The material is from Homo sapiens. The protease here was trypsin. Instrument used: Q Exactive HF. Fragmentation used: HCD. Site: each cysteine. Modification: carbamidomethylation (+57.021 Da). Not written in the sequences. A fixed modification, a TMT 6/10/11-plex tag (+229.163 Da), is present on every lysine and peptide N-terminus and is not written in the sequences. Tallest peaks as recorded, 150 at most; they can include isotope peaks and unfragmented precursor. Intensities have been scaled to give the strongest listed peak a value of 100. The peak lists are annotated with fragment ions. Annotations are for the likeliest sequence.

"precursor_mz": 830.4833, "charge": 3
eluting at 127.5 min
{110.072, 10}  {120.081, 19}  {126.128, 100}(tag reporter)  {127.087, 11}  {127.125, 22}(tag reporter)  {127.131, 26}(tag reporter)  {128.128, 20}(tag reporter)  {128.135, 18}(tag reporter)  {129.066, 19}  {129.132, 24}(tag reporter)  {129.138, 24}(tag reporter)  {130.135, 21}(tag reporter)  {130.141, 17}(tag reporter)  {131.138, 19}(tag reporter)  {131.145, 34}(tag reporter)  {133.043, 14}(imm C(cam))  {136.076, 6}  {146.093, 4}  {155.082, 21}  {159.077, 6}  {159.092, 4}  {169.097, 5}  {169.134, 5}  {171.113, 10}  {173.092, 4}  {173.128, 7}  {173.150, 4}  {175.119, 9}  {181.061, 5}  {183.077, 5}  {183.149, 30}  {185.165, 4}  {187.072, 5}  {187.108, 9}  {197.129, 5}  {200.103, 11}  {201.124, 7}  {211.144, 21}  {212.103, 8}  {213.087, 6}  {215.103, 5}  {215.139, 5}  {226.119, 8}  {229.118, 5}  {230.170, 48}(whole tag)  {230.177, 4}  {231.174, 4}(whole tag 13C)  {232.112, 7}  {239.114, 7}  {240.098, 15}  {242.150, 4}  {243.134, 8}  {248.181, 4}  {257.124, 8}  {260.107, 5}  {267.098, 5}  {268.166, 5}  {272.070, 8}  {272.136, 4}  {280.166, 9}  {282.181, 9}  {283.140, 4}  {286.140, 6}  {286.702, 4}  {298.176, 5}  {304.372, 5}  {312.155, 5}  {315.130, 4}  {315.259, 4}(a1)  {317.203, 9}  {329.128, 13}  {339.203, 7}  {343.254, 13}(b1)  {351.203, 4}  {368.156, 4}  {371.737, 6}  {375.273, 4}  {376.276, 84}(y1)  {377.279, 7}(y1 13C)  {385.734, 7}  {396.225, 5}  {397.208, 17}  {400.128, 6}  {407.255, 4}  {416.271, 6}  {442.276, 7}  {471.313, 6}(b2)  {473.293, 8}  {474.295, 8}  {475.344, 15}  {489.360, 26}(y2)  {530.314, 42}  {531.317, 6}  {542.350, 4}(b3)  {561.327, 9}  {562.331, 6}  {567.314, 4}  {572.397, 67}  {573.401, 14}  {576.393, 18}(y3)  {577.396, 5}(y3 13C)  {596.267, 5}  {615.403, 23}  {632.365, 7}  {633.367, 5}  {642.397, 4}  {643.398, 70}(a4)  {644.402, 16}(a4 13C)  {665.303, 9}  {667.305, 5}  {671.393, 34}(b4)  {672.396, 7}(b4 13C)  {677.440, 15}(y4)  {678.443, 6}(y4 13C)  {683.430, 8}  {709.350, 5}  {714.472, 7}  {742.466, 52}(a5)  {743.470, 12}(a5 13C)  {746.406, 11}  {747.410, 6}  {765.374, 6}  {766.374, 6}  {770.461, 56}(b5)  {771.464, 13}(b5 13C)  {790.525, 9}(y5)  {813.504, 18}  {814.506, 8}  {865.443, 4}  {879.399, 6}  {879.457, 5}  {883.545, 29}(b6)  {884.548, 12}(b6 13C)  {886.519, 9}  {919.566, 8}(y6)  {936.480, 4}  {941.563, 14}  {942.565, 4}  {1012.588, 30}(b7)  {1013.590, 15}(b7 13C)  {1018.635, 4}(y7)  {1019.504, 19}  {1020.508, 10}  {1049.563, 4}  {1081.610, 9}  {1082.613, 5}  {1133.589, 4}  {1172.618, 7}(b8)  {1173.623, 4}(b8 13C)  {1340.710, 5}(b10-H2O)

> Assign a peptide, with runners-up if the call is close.
LQAEVLECVSLVELTSLK
Confidence in the match: confident, 99%